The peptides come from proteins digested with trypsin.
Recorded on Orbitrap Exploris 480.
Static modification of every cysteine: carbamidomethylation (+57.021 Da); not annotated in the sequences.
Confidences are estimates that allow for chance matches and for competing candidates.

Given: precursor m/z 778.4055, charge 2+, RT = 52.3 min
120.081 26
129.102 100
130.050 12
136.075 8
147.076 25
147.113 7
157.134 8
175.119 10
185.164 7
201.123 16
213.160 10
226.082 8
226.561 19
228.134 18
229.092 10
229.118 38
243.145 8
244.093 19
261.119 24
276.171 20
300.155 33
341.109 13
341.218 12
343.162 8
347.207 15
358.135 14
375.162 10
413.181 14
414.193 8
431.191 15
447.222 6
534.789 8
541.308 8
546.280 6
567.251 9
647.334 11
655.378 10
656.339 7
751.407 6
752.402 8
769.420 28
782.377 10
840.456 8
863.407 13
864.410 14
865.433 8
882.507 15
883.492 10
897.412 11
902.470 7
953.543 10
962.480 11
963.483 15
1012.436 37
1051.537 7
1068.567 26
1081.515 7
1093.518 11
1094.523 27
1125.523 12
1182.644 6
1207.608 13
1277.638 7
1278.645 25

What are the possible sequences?
IDAINKNIADINNQ
Confidence in the match: high, 99%

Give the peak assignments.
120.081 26 ?
129.102 100 ?
130.050 12 y1-17
136.075 8 ?
147.076 25 y1
147.113 7 ?
157.134 8 ?
175.119 10 ?
185.164 7 ?
201.123 16 a2
213.160 10 ?
226.082 8 ?
226.561 19 ?
228.134 18 ?
229.092 10 ?
229.118 38 b2
243.145 8 ?
244.093 19 y2-17
261.119 24 y2
276.171 20 ?
300.155 33 b3
341.109 13 ?
341.218 12 ?
343.162 8 int(DIN)
347.207 15 ?
358.135 14 y3-17
375.162 10 y3
413.181 14 ?
414.193 8 ?
431.191 15 ?
447.222 6 ?
534.789 8 b10^2
541.308 8 ?
546.280 6 ?
567.251 9 ?
647.334 11 ?
655.378 10 b6
656.339 7 ?
751.407 6 b7-18
752.402 8 ?
769.420 28 b7
782.377 10 ?
840.456 8 ?
863.407 13 ?
864.410 14 ?
865.433 8 ?
882.507 15 b8
883.492 10 ?
897.412 11 ?
902.470 7 ?
953.543 10 b9
962.480 11 ?
963.483 15 ?
1012.436 37 ?
1051.537 7 b10-17
1068.567 26 b10
1081.515 7 ?
1093.518 11 ?
1094.523 27 ?
1125.523 12 ?
1182.644 6 ?
1207.608 13 ?
1277.638 7 ?
1278.645 25 ?

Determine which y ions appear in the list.
y1, y2 and y3.

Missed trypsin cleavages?
Number missed: 1, directly after K6.